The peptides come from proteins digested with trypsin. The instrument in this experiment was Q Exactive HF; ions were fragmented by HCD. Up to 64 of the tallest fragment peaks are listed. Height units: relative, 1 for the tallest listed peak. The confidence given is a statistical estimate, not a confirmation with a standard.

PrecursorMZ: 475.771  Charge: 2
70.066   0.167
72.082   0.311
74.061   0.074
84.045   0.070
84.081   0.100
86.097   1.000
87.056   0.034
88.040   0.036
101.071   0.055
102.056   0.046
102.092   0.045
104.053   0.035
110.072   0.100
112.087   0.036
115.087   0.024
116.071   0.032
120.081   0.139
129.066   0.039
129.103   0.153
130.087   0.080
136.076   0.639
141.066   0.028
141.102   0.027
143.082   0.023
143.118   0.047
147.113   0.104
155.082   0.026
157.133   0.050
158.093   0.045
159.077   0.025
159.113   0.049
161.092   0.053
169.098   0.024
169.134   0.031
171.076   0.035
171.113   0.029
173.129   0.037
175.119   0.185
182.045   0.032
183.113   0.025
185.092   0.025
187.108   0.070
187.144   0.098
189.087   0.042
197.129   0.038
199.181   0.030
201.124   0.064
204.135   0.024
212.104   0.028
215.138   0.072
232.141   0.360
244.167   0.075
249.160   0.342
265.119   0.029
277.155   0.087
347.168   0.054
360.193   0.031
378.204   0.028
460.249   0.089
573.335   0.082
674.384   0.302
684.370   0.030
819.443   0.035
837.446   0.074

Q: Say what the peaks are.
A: 175.119 (y1 +R); 232.141 (y2 +G); 347.168 (y3 +D); 460.249 (y4 +L); 573.335 (y5 +L); 674.384 (y6 +T); 837.446 (y7 +Y); 277.155 (b2 +IY); 378.204 (b3 +T); 158.093 (y1-NH3); 819.443 (y7-H2O); 360.193 (b3-H2O); 249.160 (a2); 187.144 (TL-CO internal); 197.129 (TL-H2O internal); 215.138 (TL internal); 265.119 (YT internal); 74.061 (T immonium); 86.097 (L/I immonium); 88.040 (D immonium); 112.087 (R-NH3 immonium); 136.076 (Y immonium)

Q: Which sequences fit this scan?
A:
1) IYTLLDGR (0.99)